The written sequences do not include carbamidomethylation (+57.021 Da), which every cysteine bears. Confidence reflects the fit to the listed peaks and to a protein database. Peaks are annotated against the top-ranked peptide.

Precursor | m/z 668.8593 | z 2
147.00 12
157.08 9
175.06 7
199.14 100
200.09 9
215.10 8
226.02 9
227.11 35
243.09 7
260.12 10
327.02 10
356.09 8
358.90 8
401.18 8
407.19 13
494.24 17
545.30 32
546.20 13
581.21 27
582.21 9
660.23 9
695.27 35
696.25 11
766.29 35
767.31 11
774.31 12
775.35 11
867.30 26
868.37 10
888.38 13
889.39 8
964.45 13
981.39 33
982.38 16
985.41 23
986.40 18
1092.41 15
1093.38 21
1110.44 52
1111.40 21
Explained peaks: 147.00 y1 +K; 260.12 y2 +L; 407.19 y3 +F; 494.24 y4 +S; 581.21 y5 +S; 695.27 y6 +N; 766.29 y7 +A; 867.30 y8 +T; 981.39 y9 +N; 1110.44 y10 +E; 227.11 b2 +LL; 356.09 b3 +E; 243.09 y2-NH3; 964.45 y9-NH3; 1092.41 y10-H2O; 1093.38 y10-NH3; 199.14 a2; 582.21 y5 iso1; 696.25 y6 iso1; 767.31 y7 iso1; 868.37 y8 iso1; 982.38 y9 iso1; 1111.40 y10 iso1
Candidate peptides:
#1 LLENTANSSFLK [99%]
Mods: none
Molecular formula: C59H97N15O20
Monoisotopic mass: 1335.7034 Da
Explained intensity: 72%
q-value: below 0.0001
Species: Trichodesmium erythraeum

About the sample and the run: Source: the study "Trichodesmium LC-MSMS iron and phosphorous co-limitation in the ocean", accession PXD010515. The sample analysed here came from Trichodesmium erythraeum IMS101. Experimental condition: strain: IMS101. The protease here was trypsin. The instrument was Orbitrap Fusion. The fragment scans are low resolution (about ±0.5 m/z).